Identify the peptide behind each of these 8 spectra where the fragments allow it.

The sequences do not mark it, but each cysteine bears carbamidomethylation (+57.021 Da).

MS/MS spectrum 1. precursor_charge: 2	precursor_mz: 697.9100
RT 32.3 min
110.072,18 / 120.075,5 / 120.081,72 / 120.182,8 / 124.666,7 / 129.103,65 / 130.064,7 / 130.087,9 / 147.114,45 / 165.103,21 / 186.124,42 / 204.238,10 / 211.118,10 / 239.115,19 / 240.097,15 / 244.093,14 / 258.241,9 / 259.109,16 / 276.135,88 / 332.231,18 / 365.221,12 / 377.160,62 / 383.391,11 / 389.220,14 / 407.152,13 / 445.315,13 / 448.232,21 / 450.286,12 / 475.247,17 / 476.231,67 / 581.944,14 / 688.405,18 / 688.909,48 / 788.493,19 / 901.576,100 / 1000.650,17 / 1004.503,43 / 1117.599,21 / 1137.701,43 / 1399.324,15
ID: QQHVIETLIGKK isolated at M+1
Probability: 85%
Other candidates: something else - 15%
Monoisotopic mass: 1392.8089 Da; Backbone bonds with an ion: 7 of 11; Organism: Homo sapiens; Precursor neutral mass: 1393.805 Da (M+1 peak)
Fragment matches:
- immonium H, 110.072
- y(1)-H2O+, 129.103
- y(1)-NH3+, 130.087
- y(1)+, 147.114
- internal GK, 186.124
- b(2)-H2O+, 239.115
- b(2)-NH3+, 240.097
- y(3)+, 332.231
- b(3)-NH3+, 377.160
- y(4)+, 445.315
- b(4)-H2O+, 475.247
- b(4)-NH3+, 476.231
- parent-H2O++, 688.405
- parent-NH3++, 688.909
- y(7)+, 788.493
- y(8)+, 901.576
- y(9)+, 1000.650
- y(10)+, 1137.701

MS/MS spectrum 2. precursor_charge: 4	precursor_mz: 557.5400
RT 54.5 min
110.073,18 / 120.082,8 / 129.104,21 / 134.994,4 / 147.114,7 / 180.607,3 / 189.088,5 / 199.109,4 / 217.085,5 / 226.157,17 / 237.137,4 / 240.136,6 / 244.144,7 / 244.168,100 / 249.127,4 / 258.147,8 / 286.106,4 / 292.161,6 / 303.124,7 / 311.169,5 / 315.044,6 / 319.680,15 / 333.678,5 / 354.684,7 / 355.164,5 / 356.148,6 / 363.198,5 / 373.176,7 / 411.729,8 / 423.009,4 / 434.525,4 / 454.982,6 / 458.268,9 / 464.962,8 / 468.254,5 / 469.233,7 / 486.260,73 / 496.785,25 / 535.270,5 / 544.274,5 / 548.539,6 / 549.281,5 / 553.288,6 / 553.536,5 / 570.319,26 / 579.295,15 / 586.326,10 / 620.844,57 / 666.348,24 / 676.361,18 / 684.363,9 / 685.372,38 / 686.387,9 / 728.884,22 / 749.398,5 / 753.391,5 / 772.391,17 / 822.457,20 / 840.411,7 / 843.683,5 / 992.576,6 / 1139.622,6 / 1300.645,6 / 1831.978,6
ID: KEDLPTSSETFGLHVENVPK
Probability: 99%
Monoisotopic mass: 2226.1168 Da; Mass error: +6.3 ppm; Backbone bonds with an ion: 14 of 19; Organism: Homo sapiens; Precursor neutral mass: 2226.131 Da
Fragment matches:
- immonium H, 110.073
- immonium F, 120.082
- y(1)-H2O+, 129.104
- y(1)+, 147.114
- internal TS, 189.088
- internal PT, 199.109
- internal SE, 217.085
- y(2)-H2O+, 226.157
- internal HV, 237.137
- b(2)-H2O+, 240.136
- y(2)+, 244.168
- internal TF, 249.127
- b(2)+, 258.147
- b(5)++, 292.161
- b(6)-H2O++, 333.678
- b(3)-H2O+, 355.164
- b(3)-NH3+, 356.148
- b(3)+, 373.176
- y(7)++, 411.729
- a(4)+, 458.268
- b(4)-H2O+, 468.254
- b(4)-NH3+, 469.233
- b(4)+, 486.260
- y(9)++, 496.785
- parent-NH3++++, 553.288
- parent-NH3++++ M+1, 553.536
- y(10)++, 570.319
- y(5)+, 586.326
- y(11)++, 620.844
- b(6)-H2O+, 666.348
- y(12)-H2O++, 676.361
- b(6)+, 684.363
- y(12)++, 685.372
- y(13)++, 728.884
- b(7)-H2O+, 753.391
- y(14)++, 772.391
- y(7)+, 822.457
- b(8)-H2O+, 840.411
- y(10)+, 1139.622

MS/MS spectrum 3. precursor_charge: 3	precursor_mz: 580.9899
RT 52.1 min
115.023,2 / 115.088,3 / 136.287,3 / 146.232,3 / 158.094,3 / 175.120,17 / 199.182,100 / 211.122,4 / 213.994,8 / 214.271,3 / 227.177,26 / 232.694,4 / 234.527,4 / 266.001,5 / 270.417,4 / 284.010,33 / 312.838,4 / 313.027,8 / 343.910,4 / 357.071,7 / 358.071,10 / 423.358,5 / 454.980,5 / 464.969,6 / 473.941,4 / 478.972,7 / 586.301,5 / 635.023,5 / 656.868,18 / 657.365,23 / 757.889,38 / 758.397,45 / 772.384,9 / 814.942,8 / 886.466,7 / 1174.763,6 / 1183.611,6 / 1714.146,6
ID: LLSDISARLWFTYR
Probability: 90%
Monoisotopic mass: 1739.9359 Da; Mass error: +6.9 ppm; Backbone bonds with an ion: 5 of 13; Organism: Homo sapiens; Precursor neutral mass: 1739.948 Da
Fragment matches:
- y(1)-NH3+, 158.094
- y(1)+, 175.120
- a(2)+, 199.182
- b(2)+, 227.177
- y(4)+, 586.301
- y(10)++, 656.868
- y(10)++ M+1, 657.365
- y(12)++, 757.889
- y(12)++ M+1, 758.397
- y(5)+, 772.384

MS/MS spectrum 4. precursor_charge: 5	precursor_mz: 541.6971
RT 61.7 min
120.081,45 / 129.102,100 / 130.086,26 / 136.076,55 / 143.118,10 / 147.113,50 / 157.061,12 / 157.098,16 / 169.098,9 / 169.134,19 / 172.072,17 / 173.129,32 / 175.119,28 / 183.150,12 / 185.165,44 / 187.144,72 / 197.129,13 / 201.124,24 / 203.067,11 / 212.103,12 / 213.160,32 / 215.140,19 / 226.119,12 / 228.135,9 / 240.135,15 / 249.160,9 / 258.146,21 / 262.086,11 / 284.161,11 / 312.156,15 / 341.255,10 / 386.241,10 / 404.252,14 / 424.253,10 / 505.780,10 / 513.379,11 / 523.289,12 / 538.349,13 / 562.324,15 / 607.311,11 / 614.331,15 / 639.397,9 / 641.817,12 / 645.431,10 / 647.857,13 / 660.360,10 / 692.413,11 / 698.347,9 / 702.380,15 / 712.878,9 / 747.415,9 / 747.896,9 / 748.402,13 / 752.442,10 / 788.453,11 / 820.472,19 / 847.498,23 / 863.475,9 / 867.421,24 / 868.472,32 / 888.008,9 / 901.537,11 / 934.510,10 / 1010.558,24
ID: VLSPVDSGNKLVAEGNLYSDKIKEK isolated at M+1
Probability: 90%
Monoisotopic mass: 2702.4491 Da; Backbone bonds with an ion: 9 of 24; Organism: Homo sapiens; Precursor neutral mass: 2703.449 Da (M+1 peak)
Fragment matches:
- y(1)-H2O+, 129.102
- y(1)-NH3+, 130.086
- immonium Y, 136.076
- y(1)+, 147.113
- a(2)+, 185.165
- b(2)+, 213.160
- y(2)-H2O+, 258.146
- internal SPV, 284.161
- internal PVD, 312.156
- internal KLV, 341.255
- y(3)-H2O+, 386.241
- y(3)+, 404.252
- y(7)++, 424.253
- y(8)++, 505.780
- y(9)++, 562.324
- y(5)+, 645.431
- y(11)++, 647.857
- y(13)++, 747.896
- y(13)++ M+1, 748.402
- y(7)+, 847.498
- y(8)+, 1010.558

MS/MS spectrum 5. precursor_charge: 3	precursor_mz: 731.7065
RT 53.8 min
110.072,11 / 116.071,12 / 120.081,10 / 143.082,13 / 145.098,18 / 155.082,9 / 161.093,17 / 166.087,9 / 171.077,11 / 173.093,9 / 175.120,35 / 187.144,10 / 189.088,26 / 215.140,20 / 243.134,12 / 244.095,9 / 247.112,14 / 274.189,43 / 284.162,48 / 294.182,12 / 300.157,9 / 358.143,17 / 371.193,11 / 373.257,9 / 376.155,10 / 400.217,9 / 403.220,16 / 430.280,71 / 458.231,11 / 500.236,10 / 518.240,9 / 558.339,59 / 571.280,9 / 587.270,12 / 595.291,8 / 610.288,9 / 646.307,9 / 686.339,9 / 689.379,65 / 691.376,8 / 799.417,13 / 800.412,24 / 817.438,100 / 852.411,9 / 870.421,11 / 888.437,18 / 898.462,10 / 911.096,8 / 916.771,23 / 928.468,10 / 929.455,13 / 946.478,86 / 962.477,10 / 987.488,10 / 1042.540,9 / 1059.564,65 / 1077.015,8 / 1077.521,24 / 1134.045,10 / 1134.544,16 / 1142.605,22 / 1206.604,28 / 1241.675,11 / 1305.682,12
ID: STITDAGLEVM(+15.99)LEQMQGVVR
Probability: 99%
Monoisotopic mass: 2192.0817 Da; Mass error: +7.3 ppm; Backbone bonds with an ion: 14 of 19; Organism: Homo sapiens; Precursor neutral mass: 2192.098 Da
Fragment matches:
- a(2)+, 161.093
- b(2)-H2O+, 171.077
- y(1)+, 175.120
- internal TI-CO, 187.144
- b(2)+, 189.088
- internal TI, 215.140
- internal LE, 243.134
- internal DAG, 244.095
- internal VM(+15.99), 247.112
- y(2)+, 274.189
- b(3)-H2O+, 284.162
- internal GLE, 300.157
- internal EVM(+15.99)-H2O, 358.143
- internal LEQ, 371.193
- y(3)+, 373.257
- internal EVM(+15.99), 376.155
- b(4)+, 403.220
- y(4)+, 430.280
- b(5)-H2O+, 500.236
- y(5)+, 558.339
- b(6)-H2O+, 571.280
- y(10)-NH3++, 595.291
- b(7)+, 646.307
- y(6)+, 689.379
- y(7)-NH3+, 800.412
- y(7)+, 817.438
- b(9)-H2O+, 870.421
- b(9)+, 888.437
- y(8)-H2O+, 928.468
- y(8)-NH3+, 929.455
- y(8)+, 946.478
- y(9)-NH3+, 1042.540
- y(9)+, 1059.564
- b(11)+, 1134.544
- y(10)-CH4SO+, 1142.605
- y(10)+, 1206.604
- y(11)-CH4SO+, 1241.675
- y(11)+, 1305.682

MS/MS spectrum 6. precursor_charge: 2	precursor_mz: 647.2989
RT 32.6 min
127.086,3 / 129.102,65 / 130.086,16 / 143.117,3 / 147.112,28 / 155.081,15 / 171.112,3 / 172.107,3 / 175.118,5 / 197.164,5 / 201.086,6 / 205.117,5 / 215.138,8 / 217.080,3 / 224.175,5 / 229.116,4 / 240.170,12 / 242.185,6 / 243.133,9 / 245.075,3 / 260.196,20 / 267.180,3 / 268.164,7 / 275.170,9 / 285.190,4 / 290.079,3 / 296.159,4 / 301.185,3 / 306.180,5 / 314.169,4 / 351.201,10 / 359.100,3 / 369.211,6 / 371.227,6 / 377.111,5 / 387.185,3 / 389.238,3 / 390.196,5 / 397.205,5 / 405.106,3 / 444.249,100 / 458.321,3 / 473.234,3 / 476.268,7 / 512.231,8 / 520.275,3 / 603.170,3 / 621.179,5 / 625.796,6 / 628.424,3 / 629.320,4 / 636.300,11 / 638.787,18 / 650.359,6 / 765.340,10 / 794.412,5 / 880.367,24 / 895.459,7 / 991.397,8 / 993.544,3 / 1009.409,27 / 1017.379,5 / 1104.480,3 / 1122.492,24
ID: (+43.01)-KLEDECSELK
Probability: 90%
Monoisotopic mass: 1292.5918 Da; Mass error: -6.6 ppm; Backbone bonds with an ion: 9 of 9; Precursor neutral mass: 1292.583 Da
Fragment matches:
- y(1)-H2O+, 129.102
- y(1)-NH3+, 130.086
- y(1)+, 147.112
- b(1)+, 172.107
- y(2)-H2O+, 242.185
- y(2)+, 260.196
- b(2)-H2O+, 267.180
- b(2)-NH3+, 268.164
- b(2)+, 285.190
- internal ECS-H2O, 359.100
- y(3)-H2O+, 371.227
- internal ECS, 377.111
- y(3)+, 389.238
- b(3)-NH3+, 397.205
- internal DEC, 405.106
- y(4)+, 476.268
- b(4)-NH3+, 512.231
- y(5)+, 636.300
- parent-NH3++, 638.787
- y(6)+, 765.340
- y(7)+, 880.367
- y(8)-H2O+, 991.397
- y(8)+, 1009.409
- b(8)-NH3+, 1017.379
- y(9)-H2O+, 1104.480
- y(9)+, 1122.492

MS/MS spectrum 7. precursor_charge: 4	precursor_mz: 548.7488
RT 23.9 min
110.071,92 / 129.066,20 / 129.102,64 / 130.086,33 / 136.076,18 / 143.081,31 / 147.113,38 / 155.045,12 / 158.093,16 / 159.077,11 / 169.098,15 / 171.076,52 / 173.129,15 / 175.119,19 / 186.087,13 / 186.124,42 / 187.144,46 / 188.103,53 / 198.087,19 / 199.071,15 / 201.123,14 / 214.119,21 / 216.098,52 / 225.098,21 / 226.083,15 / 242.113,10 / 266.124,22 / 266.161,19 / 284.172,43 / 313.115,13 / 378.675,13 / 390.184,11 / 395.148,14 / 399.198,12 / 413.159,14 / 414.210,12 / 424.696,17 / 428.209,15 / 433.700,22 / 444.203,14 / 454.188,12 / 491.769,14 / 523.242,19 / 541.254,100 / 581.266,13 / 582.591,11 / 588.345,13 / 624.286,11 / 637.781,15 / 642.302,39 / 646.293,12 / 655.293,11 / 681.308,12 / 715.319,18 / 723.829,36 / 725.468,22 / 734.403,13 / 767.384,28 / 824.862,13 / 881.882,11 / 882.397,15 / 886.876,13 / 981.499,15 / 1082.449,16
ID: NTNVNAMHQVTDSHTPCHK isolated at M+1
Probability: 75%
Other candidates: NTN(+0.98)VNAMHQVTDSHTPCHK - 10%; something else - 15%
A deamidated peptide is hard to tell from a heavier isotope of the unmodified one.
Organism: Homo sapiens; Precursor neutral mass: 2190.966 Da (M+1 peak)
Fragment matches (top candidate):
- immonium H, 110.071
- y(1)-H2O+, 129.102
- y(1)-NH3+, 130.086
- y(1)+, 147.113
- internal NA-CO, 158.093
- internal VT-CO, 173.129
- internal NA, 186.087
- internal NV-CO, 186.124
- a(2)+, 188.103
- b(2)-H2O+, 198.087
- b(2)-NH3+, 199.071
- internal VT, 201.123
- internal NV, 214.119
- b(2)+, 216.098
- internal SH, 225.098
- internal HQ, 266.124
- y(2)-H2O+, 266.161
- y(2)+, 284.172
- b(3)-NH3+, 313.115
- y(6)++, 390.184
- internal PCH, 395.148
- internal NVNA, 399.198
- y(7)-H2O++, 424.696
- y(7)++, 433.700
- y(3)+, 444.203
- internal NAMH, 454.188
- y(4)-H2O+, 523.242
- y(4)+, 541.254
- y(5)-H2O+, 624.286
- y(5)+, 642.302
- y(11)-H2O++, 646.293
- y(12)-NH3++, 715.319
- y(12)++, 723.829
- y(14)++, 824.862
- y(15)++, 881.882

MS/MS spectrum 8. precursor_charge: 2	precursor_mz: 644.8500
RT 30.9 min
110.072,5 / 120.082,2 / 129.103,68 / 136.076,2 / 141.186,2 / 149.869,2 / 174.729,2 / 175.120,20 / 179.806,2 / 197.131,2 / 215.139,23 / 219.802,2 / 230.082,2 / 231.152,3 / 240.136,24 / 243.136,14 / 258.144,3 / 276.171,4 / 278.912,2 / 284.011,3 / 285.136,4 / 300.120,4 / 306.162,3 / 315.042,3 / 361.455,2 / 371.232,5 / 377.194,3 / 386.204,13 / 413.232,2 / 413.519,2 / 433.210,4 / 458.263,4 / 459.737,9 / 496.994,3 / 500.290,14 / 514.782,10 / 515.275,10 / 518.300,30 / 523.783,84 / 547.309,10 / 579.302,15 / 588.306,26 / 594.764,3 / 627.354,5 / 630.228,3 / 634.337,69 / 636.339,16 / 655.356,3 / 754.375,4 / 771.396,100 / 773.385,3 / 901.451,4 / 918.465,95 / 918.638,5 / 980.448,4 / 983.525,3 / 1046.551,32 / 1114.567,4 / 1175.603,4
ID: IEKFHSQLMR
Probability: 99%
Monoisotopic mass: 1287.6758 Da; Mass error: +7.5 ppm; Backbone bonds with an ion: 8 of 9; Organism: Homo sapiens; Precursor neutral mass: 1287.685 Da
Fragment matches:
- immonium H, 110.072
- immonium F, 120.082
- y(1)+, 175.120
- a(2)+, 215.139
- internal EK-H2O, 240.136
- b(2)+, 243.136
- internal EK, 258.144
- internal KF, 276.171
- internal FH, 285.136
- y(2)+, 306.162
- b(3)+, 371.232
- y(6)-H2O++, 377.194
- y(6)++, 386.204
- internal KFH, 413.232
- y(7)++, 459.737
- b(4)-H2O+, 500.290
- y(8)-H2O++, 514.782
- y(8)-NH3++, 515.275
- b(4)+, 518.300
- y(8)++, 523.783
- y(4)+, 547.309
- y(9)-H2O++, 579.302
- y(9)++, 588.306
- y(5)+, 634.337
- parent-NH3++, 636.339
- b(5)+, 655.356
- y(6)-NH3+, 754.375
- y(6)+, 771.396
- y(7)-NH3+, 901.451
- y(7)+, 918.465
- b(8)+, 983.525
- y(8)+, 1046.551
- b(9)+, 1114.567
- y(9)+, 1175.603

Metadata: In terms of species, the sample is from Homo sapiens. For digestion, trypsin was used. Dissociation method: HCD.